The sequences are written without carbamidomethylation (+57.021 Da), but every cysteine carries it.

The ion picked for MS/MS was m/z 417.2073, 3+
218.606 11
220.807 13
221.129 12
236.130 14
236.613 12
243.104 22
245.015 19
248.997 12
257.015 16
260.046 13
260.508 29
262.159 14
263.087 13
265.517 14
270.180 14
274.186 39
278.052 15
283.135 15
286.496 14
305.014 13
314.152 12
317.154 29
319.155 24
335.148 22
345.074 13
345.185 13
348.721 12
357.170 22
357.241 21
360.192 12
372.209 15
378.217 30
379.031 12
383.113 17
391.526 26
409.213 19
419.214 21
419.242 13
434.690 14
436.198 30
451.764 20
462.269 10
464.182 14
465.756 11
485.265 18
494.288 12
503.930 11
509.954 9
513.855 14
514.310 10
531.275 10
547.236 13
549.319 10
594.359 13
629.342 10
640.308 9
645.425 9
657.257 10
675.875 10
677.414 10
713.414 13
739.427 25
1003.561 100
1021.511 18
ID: DLQMVNITCR
Probability: 75%
Peak assignments: 218.606 is y3++, 335.148 is y2, 436.198 is y3, 531.275 is y4-H2O, 1021.511 is y8

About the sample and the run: The sample was obtained from Saccharomyces cerevisiae. Sample details: material: mitochondria. Digestion protease: trypsin. Instrument for these spectra: impact II. The software merged each recognised isotope cluster into one peak at charge 1.